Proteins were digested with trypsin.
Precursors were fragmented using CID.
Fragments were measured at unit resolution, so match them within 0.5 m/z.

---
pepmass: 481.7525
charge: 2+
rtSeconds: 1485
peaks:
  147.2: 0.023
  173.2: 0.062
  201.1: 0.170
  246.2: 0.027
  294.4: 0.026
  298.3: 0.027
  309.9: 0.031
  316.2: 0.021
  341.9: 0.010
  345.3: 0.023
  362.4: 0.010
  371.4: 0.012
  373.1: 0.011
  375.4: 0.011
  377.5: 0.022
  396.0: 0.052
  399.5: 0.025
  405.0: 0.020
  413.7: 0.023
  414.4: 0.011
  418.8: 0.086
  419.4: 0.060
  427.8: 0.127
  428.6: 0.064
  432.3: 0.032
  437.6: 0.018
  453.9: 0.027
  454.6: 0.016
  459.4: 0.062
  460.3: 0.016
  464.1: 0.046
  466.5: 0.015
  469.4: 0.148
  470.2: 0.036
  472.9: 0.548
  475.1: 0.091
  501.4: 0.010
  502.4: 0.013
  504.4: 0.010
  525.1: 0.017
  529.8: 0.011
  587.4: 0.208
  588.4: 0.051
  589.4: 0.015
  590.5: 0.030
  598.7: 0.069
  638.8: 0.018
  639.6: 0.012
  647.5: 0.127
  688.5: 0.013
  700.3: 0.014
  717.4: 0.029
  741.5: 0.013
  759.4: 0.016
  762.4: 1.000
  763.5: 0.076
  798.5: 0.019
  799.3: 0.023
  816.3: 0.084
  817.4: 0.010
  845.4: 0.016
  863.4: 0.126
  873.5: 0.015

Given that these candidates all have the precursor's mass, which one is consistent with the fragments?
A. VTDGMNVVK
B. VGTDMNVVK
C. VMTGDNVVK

A, that is, VTDGMNVVK. Ion matches (b and y): 15 for A, 11 for B and 10 for C.

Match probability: 99%
Assignments:
ion	m/z
y1+	147.2
a2+	173.2
b2+	201.1
y2+	246.2
b3-H2O+	298.3
b3+	316.2
y3+	345.3
y8++	432.3
y4+	459.4
y4+ isotope	460.3
prec-H2O++	472.9
y5+	590.5
y6+	647.5
b7+	717.4
y7+	762.4
y7+ isotope	763.5
b8-NH3+	799.3
b8+	816.3
b8+ isotope	817.4
y8+	863.4